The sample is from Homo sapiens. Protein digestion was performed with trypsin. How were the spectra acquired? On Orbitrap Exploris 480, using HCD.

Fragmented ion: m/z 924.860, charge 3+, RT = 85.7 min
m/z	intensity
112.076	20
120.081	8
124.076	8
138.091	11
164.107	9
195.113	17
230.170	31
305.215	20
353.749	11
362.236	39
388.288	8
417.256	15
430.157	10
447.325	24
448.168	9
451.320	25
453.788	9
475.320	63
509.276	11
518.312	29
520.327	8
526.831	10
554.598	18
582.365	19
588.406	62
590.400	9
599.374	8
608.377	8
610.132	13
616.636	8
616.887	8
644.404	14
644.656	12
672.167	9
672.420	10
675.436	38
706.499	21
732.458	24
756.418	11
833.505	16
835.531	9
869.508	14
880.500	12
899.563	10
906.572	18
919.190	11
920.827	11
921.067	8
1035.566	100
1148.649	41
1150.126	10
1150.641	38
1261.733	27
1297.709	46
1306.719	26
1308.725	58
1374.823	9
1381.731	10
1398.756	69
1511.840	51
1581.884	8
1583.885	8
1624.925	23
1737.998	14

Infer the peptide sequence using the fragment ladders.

For the precursor at m/z 924.860 in charge state 3+, the neutral mass is 2771.558 Da.

For the y series, read from the C-terminus and start from water plus a proton (19.018):
y1 451.320: +432.302 = K(+304.21)
y? 835.531: +384.211 = an unassigned stretch
y? 906.572: +71.041 = A
y? 1150.641: +244.069 = a mass that would fit D + E, or M(+15.99) + P
y? 1297.709: +147.068 = F
y? 1398.756: +101.047 = T
y? 1511.840: +113.084 = L/I
y? 1624.925: +113.085 = L/I
y? 1737.998: +113.073 = L/I
Last y ion to whole peptide (MH+): 1034.57 = an unassigned stretch

From a start of one proton (1.007), the b ions read from the N-terminal end:
b1 362.236: +361.229 = G with the terminal +304.21
b2 475.320: +113.084 = L/I
b3 588.406: +113.086 = L/I
b4 675.436: +87.030 = S
b5 732.458: +57.022 = G
b6 833.505: +101.047 = T
b8 1035.566: +202.061 = a mass that would fit A + M, or D + S
b9 1148.649: +113.083 = L/I
b10 1261.733: +113.084 = L/I
b11 1374.823: +113.090 = L/I

The steps fix (tmtpro)-GLLSGT<gap 202.061>LLLTF<gap 244.069>A<gap 384.211>K(tmtpro), where a mass stands for residues that they leave open. Any L could be I.

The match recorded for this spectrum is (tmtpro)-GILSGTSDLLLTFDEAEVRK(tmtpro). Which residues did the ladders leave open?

Gap 202.061 -> SD (202.059)
Gap 244.069 -> DE (244.070)
Gap 384.211 -> EVR (384.212)
Calculated mass 2771.557 Da; observed 2771.558 Da.

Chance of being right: 99%
Peak identities: 120.081 [imm(F)]; 305.215 [tag ion]; 353.749 [y3++]; 362.236 [b1]; 447.325 [a2]; 451.320 [y1]; 453.788 [y5++]; 475.320 [b2]; 518.312 [y6++]; 588.406 [b3]; 590.400 [y2-NH3]; 675.436 [b4]; 732.458 [b5]; 756.418 [y10++]; 833.505 [b6]; 835.531 [y4]; 869.508 [y12++]; 906.572 [y5]; 919.190 [precursor-NH3+++]; 1035.566 [b8]; 1148.649 [b9]; 1150.641 [y7]; 1261.733 [b10]; 1297.709 [y8]; 1374.823 [b11]; 1381.731 [y9-NH3]; 1398.756 [y9]; 1511.840 [y10]; 1624.925 [y11]; 1737.998 [y12]